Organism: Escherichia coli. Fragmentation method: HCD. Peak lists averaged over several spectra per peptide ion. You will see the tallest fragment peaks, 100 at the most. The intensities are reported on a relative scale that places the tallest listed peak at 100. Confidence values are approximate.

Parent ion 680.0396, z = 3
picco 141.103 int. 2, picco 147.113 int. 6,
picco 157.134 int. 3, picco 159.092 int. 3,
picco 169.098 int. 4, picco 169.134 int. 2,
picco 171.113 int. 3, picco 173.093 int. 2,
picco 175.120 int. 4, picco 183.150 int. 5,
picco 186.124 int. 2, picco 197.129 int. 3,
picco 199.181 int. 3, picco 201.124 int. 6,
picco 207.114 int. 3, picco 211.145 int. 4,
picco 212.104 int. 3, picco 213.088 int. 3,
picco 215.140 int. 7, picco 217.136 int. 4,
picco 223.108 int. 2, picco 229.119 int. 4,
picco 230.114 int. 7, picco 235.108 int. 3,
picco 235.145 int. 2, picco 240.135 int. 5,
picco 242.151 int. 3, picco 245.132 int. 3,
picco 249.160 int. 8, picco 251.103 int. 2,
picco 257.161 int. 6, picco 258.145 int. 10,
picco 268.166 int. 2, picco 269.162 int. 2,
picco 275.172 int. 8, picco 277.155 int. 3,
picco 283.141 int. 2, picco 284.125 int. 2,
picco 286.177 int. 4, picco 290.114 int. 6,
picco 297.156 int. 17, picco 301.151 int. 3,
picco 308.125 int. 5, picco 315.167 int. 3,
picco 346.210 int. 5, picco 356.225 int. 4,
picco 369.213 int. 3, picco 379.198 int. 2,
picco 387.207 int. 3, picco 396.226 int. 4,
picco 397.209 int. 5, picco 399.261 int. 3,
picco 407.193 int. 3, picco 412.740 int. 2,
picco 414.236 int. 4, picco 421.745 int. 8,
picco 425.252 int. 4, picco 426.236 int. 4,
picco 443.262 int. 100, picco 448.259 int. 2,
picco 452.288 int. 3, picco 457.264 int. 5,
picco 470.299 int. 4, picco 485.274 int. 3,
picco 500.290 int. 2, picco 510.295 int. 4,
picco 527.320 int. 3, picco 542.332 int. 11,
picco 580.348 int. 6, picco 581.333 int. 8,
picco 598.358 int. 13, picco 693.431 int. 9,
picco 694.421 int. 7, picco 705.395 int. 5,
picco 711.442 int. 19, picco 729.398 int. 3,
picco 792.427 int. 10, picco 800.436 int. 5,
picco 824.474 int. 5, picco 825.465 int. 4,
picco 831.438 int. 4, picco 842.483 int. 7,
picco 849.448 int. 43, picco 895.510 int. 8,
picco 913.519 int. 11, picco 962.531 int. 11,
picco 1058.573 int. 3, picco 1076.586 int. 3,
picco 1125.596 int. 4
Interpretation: QTALIALMAYIGSYVPAQK (almost certain, 99%)
Mods: none
Elemental formula: C94H152N22O26S
Monoisotopic mass: 2037.0969 Da
Intensity explained: 82%
Bond coverage: 17 of 18
From protein: DNA mismatch repair protein MutS (mutS, P23909)
Residues the ladder does not order: Q1-T2
Peak assignments: 147.113 [y1] | 275.172 [y2] | 346.210 [y3] | 443.262 [y4] | 542.332 [y5] | 705.395 [y6] | 792.427 [y7] | 849.448 [y8] | 962.531 [y9] | 1125.596 [y10] | 230.114 [b2] | 301.151 [b3] | 414.236 [b4] | 527.320 [b5] | 598.358 [b6] | 711.442 [b7] | 842.483 [b8] | 913.519 [b9] | 1076.586 [b10] | 257.161 [y2-H2O] | 258.145 [y2-NH3] | 425.252 [y4-H2O] | 426.236 [y4-NH3] | 831.438 [y8-H2O] | 212.104 [b2-H2O] | 213.088 [b2-NH3] | 283.141 [b3-H2O] | 284.125 [b3-NH3] | 396.226 [b4-H2O] | 397.209 [b4-NH3] | 510.295 [b5-NH3] | 580.348 [b6-H2O] | 581.333 [b6-NH3] | 693.431 [b7-H2O] | 694.421 [b7-NH3] | 824.474 [b8-H2O] | 895.510 [b9-H2O] | 1058.573 [b10-H2O] | 141.103 [int. PA-CO] | 169.098 [int. PA] | 169.134 [int. VP-CO] | 171.113 [int. IG] | 173.093 [int. TA] | 197.129 [int. VP] | 207.114 [int. AY-CO] | 217.136 [int. LM-CO] | 223.108 [int. SY-CO] | 235.108 [int. AY] | 245.132 [int. LM] | 249.160 [int. YI-CO] | 251.103 [int. SY] | 268.166 [int. VPA] | 277.155 [int. YI] | 286.177 [int. TAL] | 290.114 [int. GSY-H2O] | 297.156 [int. PAQ] | 308.125 [int. GSY] | 387.207 [int. ALMA] | 399.261 [int. TALI] | 407.193 [int. GSYV] | 825.465 [b8-H2O 13C]